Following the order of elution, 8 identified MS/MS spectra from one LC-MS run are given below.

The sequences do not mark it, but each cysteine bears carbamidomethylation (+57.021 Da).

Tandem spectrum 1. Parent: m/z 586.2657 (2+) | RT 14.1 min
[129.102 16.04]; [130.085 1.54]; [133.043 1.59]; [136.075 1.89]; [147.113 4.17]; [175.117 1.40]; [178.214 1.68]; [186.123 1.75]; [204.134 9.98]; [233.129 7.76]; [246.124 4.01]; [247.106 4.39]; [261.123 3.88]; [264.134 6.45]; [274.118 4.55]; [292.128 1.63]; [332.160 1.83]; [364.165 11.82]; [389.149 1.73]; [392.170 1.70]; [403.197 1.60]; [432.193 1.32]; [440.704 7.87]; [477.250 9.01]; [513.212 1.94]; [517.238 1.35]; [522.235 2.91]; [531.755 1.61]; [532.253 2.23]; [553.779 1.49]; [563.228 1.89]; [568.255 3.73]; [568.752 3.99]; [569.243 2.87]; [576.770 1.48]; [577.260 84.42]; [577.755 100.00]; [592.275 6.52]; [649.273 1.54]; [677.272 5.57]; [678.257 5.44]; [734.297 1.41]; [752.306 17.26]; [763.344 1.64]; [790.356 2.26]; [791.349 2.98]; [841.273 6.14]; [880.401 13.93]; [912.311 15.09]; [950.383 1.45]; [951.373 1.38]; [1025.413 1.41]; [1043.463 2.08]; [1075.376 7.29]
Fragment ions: [(147.113, "y1"), (204.134, "y2"), (364.165, "y3"), (477.250, "y4"), (592.275, "y5"), (752.306, "y6"), (880.401, "y7"), (440.704, "y7++"), (1043.463, "y8"), (522.235, "y8++"), (292.128, "b2"), (1025.413, "b8"), (513.212, "b8++"), (129.102, "y1-H2O"), (130.085, "y1-NH3"), (186.123, "y2-H2O"), (734.297, "y6-H2O"), (432.193, "y7-NH3++"), (274.118, "b2-H2O"), (403.197, "b3-NH3"), (563.228, "b4-NH3"), (677.272, "b5-H2O"), (678.257, "b5-NH3"), (790.356, "b6-H2O"), (950.383, "b7-H2O"), (951.373, "b7-NH3"), (264.134, "a2"), (577.260, "precursor-H2O++"), (577.755, "precursor-NH3++"), (389.149, "int(CDI)"), (517.238, "int(KCDI)"), (133.043, "immonium C(cam)"), (136.075, "immonium Y")]
Match: QYKCDICGK
How sure: 0.99
Precursor mass error: +0.6 ppm

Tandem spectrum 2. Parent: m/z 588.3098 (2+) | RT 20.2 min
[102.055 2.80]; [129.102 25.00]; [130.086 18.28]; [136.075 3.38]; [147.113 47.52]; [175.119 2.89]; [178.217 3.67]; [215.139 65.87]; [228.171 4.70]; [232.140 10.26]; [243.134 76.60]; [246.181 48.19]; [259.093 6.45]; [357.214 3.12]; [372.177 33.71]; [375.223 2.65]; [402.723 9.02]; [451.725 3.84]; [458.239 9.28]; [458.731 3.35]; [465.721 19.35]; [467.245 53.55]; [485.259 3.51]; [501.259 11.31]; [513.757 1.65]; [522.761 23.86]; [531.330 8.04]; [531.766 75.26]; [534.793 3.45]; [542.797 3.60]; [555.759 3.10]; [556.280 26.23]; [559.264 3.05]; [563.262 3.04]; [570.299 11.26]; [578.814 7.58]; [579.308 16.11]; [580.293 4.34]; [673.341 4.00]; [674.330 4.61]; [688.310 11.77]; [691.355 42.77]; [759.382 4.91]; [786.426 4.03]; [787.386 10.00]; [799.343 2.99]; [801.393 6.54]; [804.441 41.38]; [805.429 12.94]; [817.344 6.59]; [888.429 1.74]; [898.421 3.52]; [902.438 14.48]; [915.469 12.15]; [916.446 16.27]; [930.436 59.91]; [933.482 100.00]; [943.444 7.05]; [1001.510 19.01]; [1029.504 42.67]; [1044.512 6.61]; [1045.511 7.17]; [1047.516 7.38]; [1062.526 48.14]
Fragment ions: [(147.113, "y1"), (246.181, "y2"), (375.223, "y3"), (531.330, "y4"), (691.355, "y5"), (804.441, "y6"), (402.723, "y6++"), (933.482, "y7"), (467.245, "y7++"), (1062.526, "y8"), (531.766, "y8++"), (243.134, "b2"), (372.177, "b3"), (485.259, "b4"), (801.393, "b6"), (930.436, "b7"), (465.721, "b7++"), (1029.504, "b8"), (129.102, "y1-H2O"), (130.086, "y1-NH3"), (228.171, "y2-H2O"), (357.214, "y3-H2O"), (673.341, "y5-H2O"), (674.330, "y5-NH3"), (786.426, "y6-H2O"), (915.469, "y7-H2O"), (458.239, "y7-H2O++"), (458.731, "y7-NH3++"), (1044.512, "y8-H2O"), (522.761, "y8-H2O++"), (215.139, "a2"), (902.438, "a7"), (1001.510, "a8"), (579.308, "precursor-H2O++"), (259.093, "int(EE)"), (559.264, "int(ELCR)"), (102.055, "immonium E"), (1045.511, "y8-H2O isotope")]
Match: IEELCREVK
How sure: 0.99
Precursor mass error: +2.9 ppm

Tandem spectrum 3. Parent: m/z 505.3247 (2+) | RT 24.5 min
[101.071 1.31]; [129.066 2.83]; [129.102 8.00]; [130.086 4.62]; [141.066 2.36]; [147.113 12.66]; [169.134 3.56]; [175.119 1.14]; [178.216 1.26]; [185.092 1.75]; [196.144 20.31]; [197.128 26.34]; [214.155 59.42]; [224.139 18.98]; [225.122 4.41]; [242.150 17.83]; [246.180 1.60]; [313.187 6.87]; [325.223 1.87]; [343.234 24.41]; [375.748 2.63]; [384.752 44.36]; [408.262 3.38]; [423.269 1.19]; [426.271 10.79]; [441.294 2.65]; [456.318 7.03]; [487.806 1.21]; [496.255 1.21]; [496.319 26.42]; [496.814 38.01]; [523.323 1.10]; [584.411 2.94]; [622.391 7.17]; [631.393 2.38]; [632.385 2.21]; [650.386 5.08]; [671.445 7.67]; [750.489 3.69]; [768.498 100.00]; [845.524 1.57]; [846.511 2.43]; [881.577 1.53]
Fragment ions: [(147.113, "y1"), (246.180, "y2"), (343.234, "y3"), (456.318, "y4"), (584.411, "y5"), (671.445, "y6"), (768.498, "y7"), (384.752, "y7++"), (881.577, "y8"), (441.294, "y8++"), (242.150, "b2"), (129.102, "y1-H2O"), (130.086, "y1-NH3"), (325.223, "y3-H2O"), (750.489, "y7-H2O"), (375.748, "y7-H2O++"), (224.139, "b2-H2O"), (225.122, "b2-NH3"), (650.386, "b6-NH3"), (845.524, "b8-H2O"), (846.511, "b8-NH3"), (423.269, "b8-H2O++"), (101.071, "a1"), (214.155, "a2"), (496.319, "precursor-H2O++"), (496.814, "precursor-NH3++"), (169.134, "int(PV-CO)"), (185.092, "int(PS)"), (197.128, "int(PV)"), (313.187, "int(PSK)"), (426.271, "int(LPSK)"), (523.323, "int(PSKLP)"), (622.391, "int(PSKLPV)")]
Match: QLPSKLPVK
How sure: 0.99
Precursor mass error: +1.7 ppm

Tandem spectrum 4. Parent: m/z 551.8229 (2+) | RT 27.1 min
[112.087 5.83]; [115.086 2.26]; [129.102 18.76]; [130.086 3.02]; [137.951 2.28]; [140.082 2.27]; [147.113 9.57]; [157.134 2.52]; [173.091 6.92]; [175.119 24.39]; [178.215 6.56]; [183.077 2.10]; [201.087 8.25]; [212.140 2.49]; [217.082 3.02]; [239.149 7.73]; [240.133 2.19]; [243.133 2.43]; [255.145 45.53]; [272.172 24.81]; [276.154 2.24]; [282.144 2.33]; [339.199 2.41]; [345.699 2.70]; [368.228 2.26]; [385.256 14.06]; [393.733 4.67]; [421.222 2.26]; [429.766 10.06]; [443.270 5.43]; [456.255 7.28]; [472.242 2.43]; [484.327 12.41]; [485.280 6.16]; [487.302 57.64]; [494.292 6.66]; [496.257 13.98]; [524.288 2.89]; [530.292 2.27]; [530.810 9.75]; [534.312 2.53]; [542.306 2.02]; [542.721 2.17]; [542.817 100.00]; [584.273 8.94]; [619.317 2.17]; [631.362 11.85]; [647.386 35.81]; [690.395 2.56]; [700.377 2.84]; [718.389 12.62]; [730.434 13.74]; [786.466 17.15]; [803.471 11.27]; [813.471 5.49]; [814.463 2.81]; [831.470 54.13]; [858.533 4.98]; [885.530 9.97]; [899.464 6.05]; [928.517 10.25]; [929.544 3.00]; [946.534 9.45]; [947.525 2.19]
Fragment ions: [(175.119, "y1"), (272.172, "y2"), (385.256, "y3"), (484.327, "y4"), (647.386, "y5"), (487.302, "y8++"), (201.087, "b2"), (456.255, "b4"), (619.317, "b5"), (718.389, "b6"), (831.470, "b7"), (928.517, "b8"), (255.145, "y2-NH3"), (368.228, "y3-NH3"), (786.466, "y6-NH3"), (393.733, "y6-NH3++"), (885.530, "y7-NH3"), (443.270, "y7-NH3++"), (183.077, "b2-H2O"), (282.144, "b3-H2O"), (700.377, "b6-H2O"), (813.471, "b7-H2O"), (173.091, "a2"), (690.395, "a6"), (803.471, "a7"), (542.817, "precursor-H2O++"), (112.087, "immonium R-NH3"), (814.463, "b7-H2O isotope")]
Match: EAVRYVLPR
How sure: 0.99
Precursor mass error: +1.6 ppm
Apparently also in the isolation window: DEKVLELEK [z=2] - y1 147.113, y2 276.154, b4 472.242, y5 631.362, y6 730.434, y7 858.533

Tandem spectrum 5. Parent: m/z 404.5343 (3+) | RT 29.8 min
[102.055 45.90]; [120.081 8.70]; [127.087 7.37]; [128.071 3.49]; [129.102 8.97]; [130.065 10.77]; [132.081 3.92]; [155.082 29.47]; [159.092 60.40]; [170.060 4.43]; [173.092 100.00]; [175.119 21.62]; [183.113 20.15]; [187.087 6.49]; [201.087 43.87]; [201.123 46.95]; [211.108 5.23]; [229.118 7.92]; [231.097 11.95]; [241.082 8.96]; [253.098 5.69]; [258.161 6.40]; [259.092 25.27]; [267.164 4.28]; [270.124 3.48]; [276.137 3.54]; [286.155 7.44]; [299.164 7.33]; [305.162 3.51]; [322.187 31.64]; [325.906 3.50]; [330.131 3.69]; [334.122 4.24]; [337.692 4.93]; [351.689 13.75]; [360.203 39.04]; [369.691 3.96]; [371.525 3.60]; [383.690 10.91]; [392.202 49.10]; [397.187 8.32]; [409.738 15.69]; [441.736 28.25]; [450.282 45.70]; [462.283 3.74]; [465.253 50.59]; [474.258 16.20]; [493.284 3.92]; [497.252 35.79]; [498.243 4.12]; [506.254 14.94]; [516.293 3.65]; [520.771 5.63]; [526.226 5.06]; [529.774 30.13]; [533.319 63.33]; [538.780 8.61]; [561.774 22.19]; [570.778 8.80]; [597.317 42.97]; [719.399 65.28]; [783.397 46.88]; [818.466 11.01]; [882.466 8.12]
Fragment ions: [(175.119, "y1"), (322.187, "y2"), (450.282, "y3"), (597.317, "y4"), (299.164, "y4++"), (783.397, "y5"), (392.202, "y5++"), (882.466, "y6"), (441.736, "y6++"), (506.254, "y7++"), (570.778, "y8++"), (201.087, "b2"), (330.131, "b3"), (305.162, "y2-NH3"), (533.319, "y4-CH4SO"), (267.164, "y4-CH4SO++"), (719.399, "y5-CH4SO"), (360.203, "y5-CH4SO++"), (383.690, "y5-NH3++"), (818.466, "y6-CH4SO"), (409.738, "y6-CH4SO++"), (474.258, "y7-CH4SO++"), (497.252, "y7-H2O++"), (538.780, "y8-CH4SO++"), (561.774, "y8-H2O++"), (173.092, "a2"), (201.123, "int(EV-CO)"), (211.108, "int(EV-H2O)"), (229.118, "int(EV)"), (231.097, "int(EE-CO)"), (241.082, "int(EE-H2O)"), (258.161, "int(VW-CO)"), (259.092, "int(EE)"), (276.137, "int(M[Oxidation]K)"), (286.155, "int(VW)"), (334.122, "int(WM[Oxidation])"), (102.055, "immonium E"), (120.081, "immonium F"), (159.092, "immonium W")]
Match: AEEVWM[Oxidation]KFR
How sure: 0.99
Precursor mass error: +0.5 ppm

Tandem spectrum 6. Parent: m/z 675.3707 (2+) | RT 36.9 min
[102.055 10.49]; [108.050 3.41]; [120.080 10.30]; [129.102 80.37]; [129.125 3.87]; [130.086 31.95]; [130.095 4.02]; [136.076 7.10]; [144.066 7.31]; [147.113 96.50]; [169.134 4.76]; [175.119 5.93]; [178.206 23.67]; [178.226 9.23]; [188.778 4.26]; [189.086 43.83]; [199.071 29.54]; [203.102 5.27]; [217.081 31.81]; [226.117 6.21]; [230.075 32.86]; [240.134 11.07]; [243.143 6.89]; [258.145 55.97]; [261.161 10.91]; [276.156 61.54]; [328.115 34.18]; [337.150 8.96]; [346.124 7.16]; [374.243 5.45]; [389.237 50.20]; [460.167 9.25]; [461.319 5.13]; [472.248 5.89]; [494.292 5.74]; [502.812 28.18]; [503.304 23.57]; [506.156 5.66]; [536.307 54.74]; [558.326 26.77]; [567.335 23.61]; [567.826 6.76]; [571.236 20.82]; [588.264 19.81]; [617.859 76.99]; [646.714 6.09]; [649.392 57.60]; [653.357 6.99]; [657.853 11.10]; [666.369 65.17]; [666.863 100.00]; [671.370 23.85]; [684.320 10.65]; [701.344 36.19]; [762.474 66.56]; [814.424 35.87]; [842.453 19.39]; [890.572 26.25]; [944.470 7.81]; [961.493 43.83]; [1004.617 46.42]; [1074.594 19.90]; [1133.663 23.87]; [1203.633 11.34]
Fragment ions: [(147.113, "y1"), (276.156, "y2"), (389.237, "y3"), (536.307, "y4"), (649.392, "y5"), (762.474, "y6"), (890.572, "y7"), (1004.617, "y8"), (502.812, "y8++"), (1133.663, "y9"), (567.335, "y9++"), (617.859, "y10++"), (217.081, "b2"), (346.124, "b3"), (460.167, "b4"), (588.264, "b5"), (701.344, "b6"), (814.424, "b7"), (961.493, "b8"), (1074.594, "b9"), (1203.633, "b10"), (129.102, "y1-H2O"), (130.086, "y1-NH3"), (258.145, "y2-H2O"), (494.292, "y8-NH3++"), (558.326, "y9-H2O++"), (199.071, "b2-H2O"), (328.115, "b3-H2O"), (571.236, "b5-NH3"), (684.320, "b6-NH3"), (944.470, "b8-NH3"), (472.248, "b8-H2O++"), (189.086, "a2"), (666.369, "precursor-H2O++"), (666.863, "precursor-NH3++"), (243.143, "int(NK)"), (261.161, "int(LF)"), (374.243, "int(ILF)"), (102.055, "immonium E"), (120.080, "immonium F"), (503.304, "y8++ isotope")]
Match: DTENKILFLEK
How sure: 0.99
Precursor mass error: +2.2 ppm

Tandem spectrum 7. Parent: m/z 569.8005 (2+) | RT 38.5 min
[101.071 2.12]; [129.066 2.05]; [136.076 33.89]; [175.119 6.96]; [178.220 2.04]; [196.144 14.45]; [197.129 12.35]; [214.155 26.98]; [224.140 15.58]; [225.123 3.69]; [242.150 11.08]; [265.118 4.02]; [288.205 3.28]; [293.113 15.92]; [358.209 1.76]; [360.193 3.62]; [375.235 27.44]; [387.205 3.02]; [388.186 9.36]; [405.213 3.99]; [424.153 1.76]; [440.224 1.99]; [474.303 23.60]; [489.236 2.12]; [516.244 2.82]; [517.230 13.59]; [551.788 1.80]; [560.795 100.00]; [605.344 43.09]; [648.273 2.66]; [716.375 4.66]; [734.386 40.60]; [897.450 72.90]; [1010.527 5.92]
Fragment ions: [(175.119, "y1"), (288.205, "y2"), (375.235, "y3"), (474.303, "y4"), (605.344, "y5"), (734.386, "y6"), (897.450, "y7"), (1010.527, "y8"), (242.150, "b2"), (405.213, "b3"), (358.209, "y3-NH3"), (716.375, "y6-H2O"), (440.224, "y7-H2O++"), (224.140, "b2-H2O"), (225.123, "b2-NH3"), (387.205, "b3-H2O"), (388.186, "b3-NH3"), (516.244, "b4-H2O"), (517.230, "b4-NH3"), (648.273, "b5-NH3"), (101.071, "a1"), (214.155, "a2"), (560.795, "precursor-H2O++"), (265.118, "int(YE-CO)"), (293.113, "int(YE)"), (424.153, "int(YEM)"), (136.076, "immonium Y")]
Match: QLYEMVSLR
How sure: 0.99
Precursor mass error: +1.1 ppm

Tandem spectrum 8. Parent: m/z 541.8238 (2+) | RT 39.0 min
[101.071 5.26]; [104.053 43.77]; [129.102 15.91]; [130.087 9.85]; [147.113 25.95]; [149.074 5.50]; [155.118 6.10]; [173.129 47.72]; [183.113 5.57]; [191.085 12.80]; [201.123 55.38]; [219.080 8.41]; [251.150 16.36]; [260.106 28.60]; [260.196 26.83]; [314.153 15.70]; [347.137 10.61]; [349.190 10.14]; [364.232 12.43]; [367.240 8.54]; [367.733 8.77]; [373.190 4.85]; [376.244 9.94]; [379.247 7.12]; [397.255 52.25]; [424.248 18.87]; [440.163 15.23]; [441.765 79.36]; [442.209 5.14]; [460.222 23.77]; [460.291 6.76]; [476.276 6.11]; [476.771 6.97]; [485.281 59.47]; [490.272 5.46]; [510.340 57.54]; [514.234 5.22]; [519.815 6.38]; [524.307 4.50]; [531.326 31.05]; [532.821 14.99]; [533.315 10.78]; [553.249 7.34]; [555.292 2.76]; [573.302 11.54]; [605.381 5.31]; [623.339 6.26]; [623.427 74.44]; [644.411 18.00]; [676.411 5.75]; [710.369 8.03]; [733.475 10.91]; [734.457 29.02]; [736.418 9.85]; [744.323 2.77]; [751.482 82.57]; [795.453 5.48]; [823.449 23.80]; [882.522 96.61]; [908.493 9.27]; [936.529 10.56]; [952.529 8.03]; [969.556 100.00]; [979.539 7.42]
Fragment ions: [(147.113, "y1"), (260.196, "y2"), (397.255, "y3"), (510.340, "y4"), (623.427, "y5"), (751.482, "y6"), (376.244, "y6++"), (882.522, "y7"), (441.765, "y7++"), (969.556, "y8"), (485.281, "y8++"), (201.123, "b2"), (460.222, "b4"), (573.302, "b5"), (823.449, "b7"), (936.529, "b8"), (129.102, "y1-H2O"), (130.087, "y1-NH3"), (379.247, "y3-H2O"), (734.457, "y6-NH3"), (367.733, "y6-NH3++"), (952.529, "y8-NH3"), (476.276, "y8-H2O++"), (476.771, "y8-NH3++"), (183.113, "b2-H2O"), (314.153, "b3-H2O"), (442.209, "b4-H2O"), (555.292, "b5-H2O"), (173.129, "a2"), (795.453, "a7"), (532.821, "precursor-H2O++"), (533.315, "precursor-NH3++"), (191.085, "int(SM-CO)"), (219.080, "int(SM)"), (251.150, "int(LH)"), (260.106, "int(MQ)"), (347.137, "int(SMQ)"), (364.232, "int(ILH)"), (373.190, "int(MQI)"), (101.071, "immonium Q"), (104.053, "immonium M")]
Match: LSMQILHLK
How sure: 0.99
Precursor mass error: +1.2 ppm

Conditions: Sample details: run type: standard; material: synthetic tryptic peptide pool. Setup: Orbitrap Fusion ETD, HCD. Sample: chemically synthesised peptides.